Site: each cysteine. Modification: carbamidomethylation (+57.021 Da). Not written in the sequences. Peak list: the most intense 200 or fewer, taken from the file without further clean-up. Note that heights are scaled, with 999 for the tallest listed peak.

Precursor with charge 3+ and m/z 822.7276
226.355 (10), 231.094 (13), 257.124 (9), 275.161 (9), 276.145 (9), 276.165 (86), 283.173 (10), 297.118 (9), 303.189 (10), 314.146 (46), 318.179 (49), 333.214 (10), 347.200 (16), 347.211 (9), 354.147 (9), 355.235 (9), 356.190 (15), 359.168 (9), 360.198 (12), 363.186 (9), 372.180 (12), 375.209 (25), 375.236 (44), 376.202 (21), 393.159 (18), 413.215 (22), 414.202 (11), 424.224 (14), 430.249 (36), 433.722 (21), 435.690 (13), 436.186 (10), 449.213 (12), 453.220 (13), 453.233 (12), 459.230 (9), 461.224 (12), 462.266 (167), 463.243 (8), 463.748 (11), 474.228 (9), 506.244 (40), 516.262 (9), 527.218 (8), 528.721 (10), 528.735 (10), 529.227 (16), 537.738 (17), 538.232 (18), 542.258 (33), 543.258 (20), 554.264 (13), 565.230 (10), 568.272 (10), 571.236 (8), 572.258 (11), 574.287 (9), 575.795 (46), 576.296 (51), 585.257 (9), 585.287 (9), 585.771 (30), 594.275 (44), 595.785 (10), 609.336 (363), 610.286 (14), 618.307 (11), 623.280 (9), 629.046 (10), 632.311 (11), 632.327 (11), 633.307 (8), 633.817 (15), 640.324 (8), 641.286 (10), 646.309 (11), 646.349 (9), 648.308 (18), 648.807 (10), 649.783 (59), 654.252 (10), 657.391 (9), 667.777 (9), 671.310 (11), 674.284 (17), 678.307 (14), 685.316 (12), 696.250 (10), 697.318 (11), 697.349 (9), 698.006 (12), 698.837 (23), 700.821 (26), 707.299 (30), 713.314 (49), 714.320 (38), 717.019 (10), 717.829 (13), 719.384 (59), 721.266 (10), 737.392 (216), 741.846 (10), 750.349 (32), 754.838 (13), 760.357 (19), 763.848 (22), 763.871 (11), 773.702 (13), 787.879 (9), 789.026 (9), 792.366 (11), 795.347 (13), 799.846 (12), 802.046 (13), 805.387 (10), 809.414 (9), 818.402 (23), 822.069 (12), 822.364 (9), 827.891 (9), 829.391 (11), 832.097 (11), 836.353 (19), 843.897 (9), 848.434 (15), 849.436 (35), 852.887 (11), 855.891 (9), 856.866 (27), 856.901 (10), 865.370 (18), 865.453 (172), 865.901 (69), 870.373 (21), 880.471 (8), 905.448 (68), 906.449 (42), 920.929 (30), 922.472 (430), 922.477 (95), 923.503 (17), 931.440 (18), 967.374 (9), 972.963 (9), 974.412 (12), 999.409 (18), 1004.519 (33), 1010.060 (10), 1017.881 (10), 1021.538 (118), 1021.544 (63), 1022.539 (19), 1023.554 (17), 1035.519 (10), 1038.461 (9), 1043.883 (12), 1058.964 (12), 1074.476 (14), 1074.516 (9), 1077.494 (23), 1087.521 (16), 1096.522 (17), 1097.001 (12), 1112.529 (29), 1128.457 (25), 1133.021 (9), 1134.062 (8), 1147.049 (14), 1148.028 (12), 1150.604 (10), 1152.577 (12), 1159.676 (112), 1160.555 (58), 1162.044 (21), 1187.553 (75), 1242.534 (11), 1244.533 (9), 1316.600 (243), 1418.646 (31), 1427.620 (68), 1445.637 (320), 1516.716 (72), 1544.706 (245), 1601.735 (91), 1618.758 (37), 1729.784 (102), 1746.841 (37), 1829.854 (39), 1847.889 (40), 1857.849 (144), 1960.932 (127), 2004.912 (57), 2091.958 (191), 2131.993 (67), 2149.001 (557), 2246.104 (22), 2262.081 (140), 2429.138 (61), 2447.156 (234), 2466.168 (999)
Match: FGIGMNTDHTLEEVGQQFSVTR
Confidence: 99%
Competing matches: nothing close
Calculated monoisotopic mass: 2465.1645 Da
Bonds covered: 17 of 21
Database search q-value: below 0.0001
Taxon: Caulobacter vibrioides
Matched peaks: 2466.168 is precursor; 2149.001 is y19; 922.472 is y8; 609.336 is y5; 1445.637 is b13; 1544.706 is b14; 1316.600 is b12; 737.392 is y6; 2091.958 is b19; 865.453 is y7; 462.266 is y4; 1857.849 is b17; 2262.081 is y20; 1960.932 is y17; 1729.784 is b16; 1601.735 is b15; 276.165 is y2; 1187.553 is b11; 1516.716 is a14; 905.448 is y8-NH3; 1427.620 is b13-H2O; 2131.993 is y19-NH3; 1021.544 is y9; 719.384 is y6-H2O; 2004.912 is b18; 576.296 is y10^2 iso1; 318.179 is b3; 314.146 is internal GQQ; 575.795 is y10^2; 375.236 is y3; 594.275 is b11^2; 906.449 is y8-NH3 iso1; 506.244 is b5; 1829.854 is y16-NH3; 1004.519 is y9-NH3; 585.771 is b11-NH3^2; 375.209 is b4; 413.215 is internal VGQQ; 763.848 is b14-H2O^2; 836.353 is b8; 1022.539 is y9 iso1; 537.738 is b10^2; 529.227 is b10-NH3^2; 848.434 is y7-NH3; 1074.476 is b10; 424.224 is y7-H2O^2; 773.702 is y21^3; 360.198 is y6-H2O^2; 453.233 is y8-NH3^2; 414.202 is internal EVGQ; 792.366 is b15-H2O^2; 528.735 is b10-H2O^2; 347.211 is a4; 257.124 is internal QQ; 640.324 is y11^2

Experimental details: Sample origin: Caulobacter vibrioides NA1000. The sample: strain: NA1000; material: whole cells. Protein cleavage by trypsin. Spectra from timsTOF Pro.